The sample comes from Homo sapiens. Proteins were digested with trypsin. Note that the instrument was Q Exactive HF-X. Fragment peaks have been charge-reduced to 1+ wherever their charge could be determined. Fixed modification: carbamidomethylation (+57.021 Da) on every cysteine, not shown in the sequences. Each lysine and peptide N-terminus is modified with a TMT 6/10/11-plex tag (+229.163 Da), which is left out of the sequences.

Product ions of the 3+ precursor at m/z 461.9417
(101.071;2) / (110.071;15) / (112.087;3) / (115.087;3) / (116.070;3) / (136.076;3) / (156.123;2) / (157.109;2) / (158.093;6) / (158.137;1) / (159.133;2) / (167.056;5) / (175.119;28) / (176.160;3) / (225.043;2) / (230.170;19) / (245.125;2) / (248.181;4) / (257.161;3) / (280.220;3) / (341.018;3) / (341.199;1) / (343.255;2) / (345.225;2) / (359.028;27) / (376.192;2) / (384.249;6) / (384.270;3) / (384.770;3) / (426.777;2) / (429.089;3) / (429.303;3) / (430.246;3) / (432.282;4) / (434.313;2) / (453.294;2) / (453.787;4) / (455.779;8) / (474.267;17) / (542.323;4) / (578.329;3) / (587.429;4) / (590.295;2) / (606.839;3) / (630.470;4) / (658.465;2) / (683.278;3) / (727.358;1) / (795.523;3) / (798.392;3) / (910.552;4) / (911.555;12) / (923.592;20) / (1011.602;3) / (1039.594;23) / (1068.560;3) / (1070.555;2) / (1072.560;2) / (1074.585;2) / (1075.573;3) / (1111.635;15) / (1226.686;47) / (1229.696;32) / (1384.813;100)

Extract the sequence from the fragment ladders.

Converting the precursor at m/z 461.9417 (3+) to neutral mass gives 1382.803 Da.

Beginning at water plus a proton (19.018), read the y ions from the C-terminus:
y1 175.119: +156.101 = R
y3 345.225: +170.106 = maybe A + V, or G + L/I; order not shown
y4 474.267: +129.042 = E
From the final y ion to the whole peptide (MH+): 909.54 = an unassigned stretch

b ladder from the N-terminus, baseline proton = 1.007:
b1 587.429: +586.422 = K(+229.16) with the terminal +229.16
b2 658.465: +71.036 = A
b3 795.523: +137.058 = H
b4 910.552: +115.029 = D
b5 1039.594: +129.042 = E
The whole peptide (MH+ - H2O) lies 326.21 above the last b ion, matching an unassigned stretch

Reading, N- to C-terminus: KAHDE{170.106}R (unresolved stretches are given as masses).

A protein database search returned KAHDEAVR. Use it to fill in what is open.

Gap 170.106 -> AV (170.106)
Calculated mass 1382.804 Da; observed 1382.803 Da.

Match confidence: 99%
Ion assignments: {"y(1)": 175.119, "y(3)": 345.225, "y(4)": 474.267, "b(1)": 587.429, "b(2)": 658.465, "b(3)": 795.523, "b(4)": 910.552, "b(4)^2+": 455.779, "b(5)": 1039.594, "y(1)-H2O": 157.109, "y(1)-NH3": 158.093, "y(2)-NH3": 257.161, "a(2)": 630.470, "a(5)": 1011.602, "imm H": 110.071, "imm R-NH3": 112.087, "whole tag": 230.170}